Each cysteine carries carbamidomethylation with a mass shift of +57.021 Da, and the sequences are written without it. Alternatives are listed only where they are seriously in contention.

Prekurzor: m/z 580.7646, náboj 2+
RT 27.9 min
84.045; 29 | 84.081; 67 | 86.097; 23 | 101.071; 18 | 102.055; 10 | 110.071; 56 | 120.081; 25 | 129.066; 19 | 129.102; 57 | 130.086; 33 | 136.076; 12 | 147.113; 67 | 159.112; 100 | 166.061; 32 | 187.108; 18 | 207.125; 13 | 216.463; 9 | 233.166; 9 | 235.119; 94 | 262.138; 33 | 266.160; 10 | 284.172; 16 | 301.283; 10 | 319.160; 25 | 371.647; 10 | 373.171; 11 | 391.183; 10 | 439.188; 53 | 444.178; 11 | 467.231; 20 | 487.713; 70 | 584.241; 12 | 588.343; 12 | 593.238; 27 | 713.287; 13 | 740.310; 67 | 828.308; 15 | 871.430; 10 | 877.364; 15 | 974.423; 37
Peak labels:
m/z 147.113: y1 +K
m/z 262.138: y2 +D
m/z 391.183: y3 +E
m/z 593.238: y5 +SD
m/z 740.310: y6 +F
m/z 877.364: y7 +H
m/z 439.188: y7 2+
m/z 974.423: y8 +P
m/z 487.713: y8 2+
m/z 187.108: b2 +SV
m/z 129.102: y1-H2O
m/z 130.086: y1-NH3
m/z 373.171: y3-H2O
m/z 319.160: b6-H2O 2+
m/z 159.112: a2
m/z 207.125: internal PH-CO
m/z 235.119: internal PH
m/z 584.241: internal PHFSD
m/z 713.287: internal PHFSDE
m/z 84.045: Imm-E-H2O
m/z 84.081: Imm-K-NH3
m/z 102.055: Imm-E
m/z 110.071: Imm-H
m/z 120.081: Imm-F
Peptide call: SVPHFSDEDK
Confidence: very high, 99%
Could also be: none in contention
Mods: none
Chemical formula: C50H73N13O19
Calculated mass: 1159.5146 Da
Precursor error: +0.1 ppm
Backbone bonds with an ion: 7 of 9
Protein match: Neuroendocrine protein 7B2 (SCG5, P05408)
Taxon: Homo sapiens

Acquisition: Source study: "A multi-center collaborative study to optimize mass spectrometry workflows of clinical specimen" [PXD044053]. Taxon: Homo sapiens. Digestion protease: trypsin. The data were collected using HCD fragmentation.